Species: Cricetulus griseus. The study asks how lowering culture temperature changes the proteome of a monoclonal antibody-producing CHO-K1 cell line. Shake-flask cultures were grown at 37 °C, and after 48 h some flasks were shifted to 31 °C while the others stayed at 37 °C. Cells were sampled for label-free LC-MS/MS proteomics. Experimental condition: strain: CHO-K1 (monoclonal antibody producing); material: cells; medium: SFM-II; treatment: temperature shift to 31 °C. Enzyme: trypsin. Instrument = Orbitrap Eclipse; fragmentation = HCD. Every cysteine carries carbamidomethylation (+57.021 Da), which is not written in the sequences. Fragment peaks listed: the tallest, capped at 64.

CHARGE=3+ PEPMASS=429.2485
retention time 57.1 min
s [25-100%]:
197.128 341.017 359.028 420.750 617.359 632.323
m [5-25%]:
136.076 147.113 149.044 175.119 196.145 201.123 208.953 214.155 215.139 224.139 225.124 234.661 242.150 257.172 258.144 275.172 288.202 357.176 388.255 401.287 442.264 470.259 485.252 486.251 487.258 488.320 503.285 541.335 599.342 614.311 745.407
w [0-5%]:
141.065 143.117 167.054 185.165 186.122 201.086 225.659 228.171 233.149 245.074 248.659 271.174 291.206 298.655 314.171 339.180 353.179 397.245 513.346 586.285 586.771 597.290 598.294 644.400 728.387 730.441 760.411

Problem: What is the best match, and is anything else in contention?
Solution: VKEAILEDLQK
Estimated probability: 99%

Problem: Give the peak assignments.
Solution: 147.11 [y1] | 228.17 [b2] | 258.14 [y2-NH3] | 271.17 [b5²⁺] | 275.17 [y2] | 314.17 [internal EAI] | 357.18 [internal DLQ] | 388.26 [y3] | 420.75 [y7-H2O²⁺] | 442.26 [internal KEAI] | 486.25 [y4-NH3] | 503.29 [y4] | 541.34 [b5] | 614.31 [y5-H2O] | 632.32 [y5] | 728.39 [y6-NH3] | 745.41 [y6]

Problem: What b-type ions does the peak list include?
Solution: b2 and b5.

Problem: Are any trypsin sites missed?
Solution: Yes: after K2 (1 in all).